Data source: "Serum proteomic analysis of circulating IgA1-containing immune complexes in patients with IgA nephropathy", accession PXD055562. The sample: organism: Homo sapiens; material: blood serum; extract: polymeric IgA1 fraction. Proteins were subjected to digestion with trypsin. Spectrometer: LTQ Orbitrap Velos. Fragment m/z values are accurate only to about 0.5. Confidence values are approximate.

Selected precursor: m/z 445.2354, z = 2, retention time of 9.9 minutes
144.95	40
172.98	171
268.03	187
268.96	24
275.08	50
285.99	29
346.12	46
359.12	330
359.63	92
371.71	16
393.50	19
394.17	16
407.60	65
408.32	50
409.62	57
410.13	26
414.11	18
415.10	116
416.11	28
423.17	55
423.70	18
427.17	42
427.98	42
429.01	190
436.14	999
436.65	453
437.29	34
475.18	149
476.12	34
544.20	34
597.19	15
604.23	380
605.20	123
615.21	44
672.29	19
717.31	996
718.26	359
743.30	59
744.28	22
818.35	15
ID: ATLEEAGAK
Posterior probability: 99%
Other possibilities: none close
Modifications: none
Molecular formula: C37H64N10O15
Error: +1.1 ppm
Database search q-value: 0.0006
Order not shown by the fragments: none
Ion assignments:
* 275.08 = y3
* 346.12 = y4
* 475.18 = y5
* 604.23 = y6
* 717.31 = y7
* 359.12 = y7 2+
* 409.62 = y8 2+
* 172.98 = b2
* 285.99 = b3
* 415.10 = b4
* 544.20 = b5
* 615.21 = b6
* 672.29 = b7
* 743.30 = b8
* 268.03 = b3-H2O
* 597.19 = b6-H2O
* 144.95 = a2
* 436.14 = precursor-H2O 2+
* 416.11 = b4 iso1
* 476.12 = y5 iso1
* 605.20 = y6 iso1
* 718.26 = y7 iso1
* 744.28 = b8 iso1